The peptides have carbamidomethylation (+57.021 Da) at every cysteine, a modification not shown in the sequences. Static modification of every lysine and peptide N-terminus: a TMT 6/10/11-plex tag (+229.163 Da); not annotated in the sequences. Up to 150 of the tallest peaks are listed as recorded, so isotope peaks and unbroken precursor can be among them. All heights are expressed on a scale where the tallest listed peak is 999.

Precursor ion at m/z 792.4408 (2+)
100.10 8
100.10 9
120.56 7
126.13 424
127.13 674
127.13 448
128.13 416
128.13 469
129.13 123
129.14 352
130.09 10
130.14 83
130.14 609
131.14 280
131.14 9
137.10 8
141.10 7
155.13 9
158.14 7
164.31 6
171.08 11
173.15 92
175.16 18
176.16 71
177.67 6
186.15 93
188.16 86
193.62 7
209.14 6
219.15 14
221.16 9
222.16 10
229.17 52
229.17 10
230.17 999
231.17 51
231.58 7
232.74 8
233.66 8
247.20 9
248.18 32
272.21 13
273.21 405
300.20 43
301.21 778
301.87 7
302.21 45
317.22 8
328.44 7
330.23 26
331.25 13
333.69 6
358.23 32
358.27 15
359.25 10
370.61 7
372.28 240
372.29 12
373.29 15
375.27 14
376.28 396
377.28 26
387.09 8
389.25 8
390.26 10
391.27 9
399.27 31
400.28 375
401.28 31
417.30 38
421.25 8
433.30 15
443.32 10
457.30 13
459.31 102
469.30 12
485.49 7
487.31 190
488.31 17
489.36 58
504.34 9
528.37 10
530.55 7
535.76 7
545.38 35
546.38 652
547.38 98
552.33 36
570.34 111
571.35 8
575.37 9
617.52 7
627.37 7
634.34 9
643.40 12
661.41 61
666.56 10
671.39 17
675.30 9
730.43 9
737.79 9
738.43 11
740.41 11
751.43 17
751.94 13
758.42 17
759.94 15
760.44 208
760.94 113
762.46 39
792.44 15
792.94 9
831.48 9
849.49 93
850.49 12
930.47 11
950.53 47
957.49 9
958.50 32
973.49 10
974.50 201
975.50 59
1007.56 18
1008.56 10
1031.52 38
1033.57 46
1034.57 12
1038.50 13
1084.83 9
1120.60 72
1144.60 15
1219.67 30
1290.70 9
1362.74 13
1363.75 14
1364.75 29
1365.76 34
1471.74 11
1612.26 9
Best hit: AVSM[+15.9949]TSTDGLK (confident)
Mods: oxidation on M4
Elemental formula: C61[13C]8H120N14[15N]2O23S
Monoisotopic mass: 1582.8642 Da
Error: +1.8 ppm
Matched intensity: 87%
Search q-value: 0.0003
Protein: ATP synthase subunit beta, chloroplastic (atpB, Q4G3C8)
Protein's organism: Emiliania huxleyi
Stretches of unproven order: none
What each peak is: [(376.28, "y1"), (489.36, "y2"), (546.38, "y3"), (661.41, "y4"), (762.46, "y5"), (849.49, "y6"), (950.53, "y7"), (301.21, "b1"), (400.28, "b2"), (487.31, "b3"), (634.34, "b4"), (1038.50, "b8"), (358.27, "y1-H2O"), (359.25, "y1-NH3"), (528.37, "y3-H2O"), (643.40, "y4-H2O"), (831.48, "y6-H2O"), (1033.57, "y8-CH4SO"), (1120.60, "y9-CH4SO"), (1219.67, "y10-CH4SO"), (469.30, "b3-H2O"), (570.34, "b4-CH4SO"), (671.39, "b5-CH4SO"), (758.42, "b6-CH4SO"), (974.50, "b8-CH4SO"), (1031.52, "b9-CH4SO"), (1144.60, "b10-CH4SO"), (273.21, "a1"), (372.28, "a2"), (459.31, "a3"), (760.44, "p-CH4SO++"), (792.44, "p++"), (230.17, "tag ion"), (126.13, "tag reporter"), (127.13, "tag reporter"), (127.13, "tag reporter"), (128.13, "tag reporter"), (128.13, "tag reporter"), (129.13, "tag reporter"), (129.14, "tag reporter"), (130.14, "tag reporter"), (130.14, "tag reporter"), (131.14, "tag reporter"), (131.14, "tag reporter"), (231.17, "tag ion M+1"), (302.21, "b1 M+1"), (373.29, "a2 M+1"), (377.28, "y1 M+1"), (401.28, "b2 M+1"), (488.31, "b3 M+1"), (547.38, "y3 M+1"), (571.35, "b4-CH4SO M+1"), (760.94, "p-CH4SO++ M+1"), (792.94, "p++ M+1"), (850.49, "y6 M+1"), (975.50, "b8-CH4SO M+1"), (1034.57, "y8-CH4SO M+1")]

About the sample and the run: The analysed material came from Emiliania huxleyi. Digestion was done with trypsin. Run on Q Exactive HF, fragmented with HCD.